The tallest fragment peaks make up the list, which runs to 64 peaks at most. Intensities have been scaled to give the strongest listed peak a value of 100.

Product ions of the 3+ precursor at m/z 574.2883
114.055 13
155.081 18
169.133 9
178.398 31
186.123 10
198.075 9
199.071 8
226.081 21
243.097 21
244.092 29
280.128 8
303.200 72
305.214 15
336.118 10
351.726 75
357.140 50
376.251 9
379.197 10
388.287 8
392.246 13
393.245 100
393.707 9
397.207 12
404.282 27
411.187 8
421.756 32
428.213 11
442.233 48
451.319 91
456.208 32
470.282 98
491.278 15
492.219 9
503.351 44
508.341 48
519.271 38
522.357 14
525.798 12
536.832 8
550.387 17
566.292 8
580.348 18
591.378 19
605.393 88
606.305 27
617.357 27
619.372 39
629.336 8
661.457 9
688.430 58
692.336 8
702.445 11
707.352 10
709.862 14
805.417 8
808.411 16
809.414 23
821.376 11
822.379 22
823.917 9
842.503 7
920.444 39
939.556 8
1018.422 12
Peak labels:
  451.319 y1+
  522.357 y2+
  393.707 y4++
  442.233 y5++
  519.271 y7++
  114.055 b1+
  243.097 b2+
  357.140 b3+
  456.208 b4+
  591.378 y3-H3PO4+
  688.430 y4-H3PO4+
  393.245 y5-H3PO4++
  842.503 y6-H3PO4+
  421.756 y6-H3PO4++
  939.556 y7-H3PO4+
  470.282 y7-H3PO4++
  428.213 a4+
  155.081 internal-PG
  226.081 internal-EN-H2O
  244.092 internal-EN
  305.214 cleaved tag
Interpretation: [+42.0106]-AENVVEPGPPS[+79.9663]AK[+304.2071]
Confidence: high
Modifications: acetylation on the N-terminus, phosphorylation on S11 and a TMTpro tag on K13
Monoisotopic mass: 1719.8405 Da
Bond coverage: 9 of 12
Protein match: Histone acetyltransferase p300 (EP300, Q09472)
Species: Homo sapiens
Neutral mass: 1719.843 Da
Residues whose order the peaks leave open: V5-E6, P7-G8, P10-S11

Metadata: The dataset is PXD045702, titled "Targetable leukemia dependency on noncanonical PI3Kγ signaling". The analysed material came from Homo sapiens. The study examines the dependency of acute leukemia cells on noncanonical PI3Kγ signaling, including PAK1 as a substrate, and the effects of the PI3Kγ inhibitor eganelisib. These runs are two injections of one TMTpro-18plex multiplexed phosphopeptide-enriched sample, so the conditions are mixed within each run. Enzyme: trypsin. Spectra from Orbitrap Fusion Lumos, fragmentation method HCD.